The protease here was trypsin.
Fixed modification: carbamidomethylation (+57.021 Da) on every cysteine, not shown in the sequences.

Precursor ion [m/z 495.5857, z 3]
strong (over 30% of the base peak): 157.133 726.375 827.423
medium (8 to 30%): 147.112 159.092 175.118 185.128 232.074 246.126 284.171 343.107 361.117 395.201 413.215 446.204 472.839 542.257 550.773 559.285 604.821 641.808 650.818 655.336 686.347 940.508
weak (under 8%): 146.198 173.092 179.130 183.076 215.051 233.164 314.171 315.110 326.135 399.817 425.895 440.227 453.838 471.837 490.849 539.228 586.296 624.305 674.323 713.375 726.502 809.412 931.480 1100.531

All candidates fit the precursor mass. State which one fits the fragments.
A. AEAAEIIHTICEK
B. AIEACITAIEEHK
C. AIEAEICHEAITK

AIEACITAIEEHK (B). Tally of matched b and y ions: 1 for A, 14 for B and 7 for C.

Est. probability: 0.99
What each peak is: y1 at 147.112 | a2 at 157.133 | internal TA at 173.092 | b2 at 185.128 | internal AC at 232.074 | y2 at 284.171 | b3 at 314.171 | internal EAC-18 at 343.107 | internal EAC at 361.117 | y3-18 at 395.201 | y3 at 413.215 | internal ACIT at 446.204 | y4 at 542.257 | y9(2+) at 550.773 | y10(2+) at 586.296 | y11-18(2+) at 641.808 | y11(2+) at 650.818 | y5 at 655.336 | y6 at 726.375 | y7-18 at 809.412 | y7 at 827.423 | y8 at 940.508 | y9 at 1100.531